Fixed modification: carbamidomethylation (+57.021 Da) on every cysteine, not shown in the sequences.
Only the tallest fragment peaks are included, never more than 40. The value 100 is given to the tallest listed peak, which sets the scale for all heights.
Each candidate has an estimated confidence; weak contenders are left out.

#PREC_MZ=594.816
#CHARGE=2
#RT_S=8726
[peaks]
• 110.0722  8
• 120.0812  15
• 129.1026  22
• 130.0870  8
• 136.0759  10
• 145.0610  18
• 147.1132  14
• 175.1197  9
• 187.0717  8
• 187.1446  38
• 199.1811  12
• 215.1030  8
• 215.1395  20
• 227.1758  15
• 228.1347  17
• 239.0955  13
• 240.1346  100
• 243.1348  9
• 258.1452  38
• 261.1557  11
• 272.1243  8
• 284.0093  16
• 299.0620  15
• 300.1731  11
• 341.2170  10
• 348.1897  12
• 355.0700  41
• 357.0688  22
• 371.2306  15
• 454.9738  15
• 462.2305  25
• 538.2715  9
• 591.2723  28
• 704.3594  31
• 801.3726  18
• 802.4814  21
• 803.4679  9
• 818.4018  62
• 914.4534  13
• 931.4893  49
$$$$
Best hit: (carb)-TILNLENSNK (99%)
PTMs: carbamylation on the N-terminus
Explained intensity: 66%
From protein: Cell division cycle and apoptosis regulator protein 1 (CCAR1, Q8IX12)
Taxon: Homo sapiens
Order not shown by the fragments: none
Peak identities: 129.1026 (y1-H2O), 130.0870 (y1-NH3), 145.0610 (b1), 147.1132 (y1), 199.1811 (internal-IL-CO), 215.1395 (internal-LE-CO), 227.1758 (internal-IL), 228.1347 (internal-LN), 240.1346 (b2-H2O), 243.1348 (internal-LE), 258.1452 (b2), 261.1557 (y2), 341.2170 (internal-ILN), 348.1897 (y3), 371.2306 (b3), 462.2305 (y4), 591.2723 (y5), 704.3594 (y6), 801.3726 (y7-NH3), 818.4018 (y7), 914.4534 (y8-NH3), 931.4893 (y8)

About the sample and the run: The sample derives from Homo sapiens. Recorded for this sample: strain: HEK293T; material: cells; method: Q Exactive, data-dependent MS/MS. Digestion protease: trypsin. Peptide fragmentation: HCD.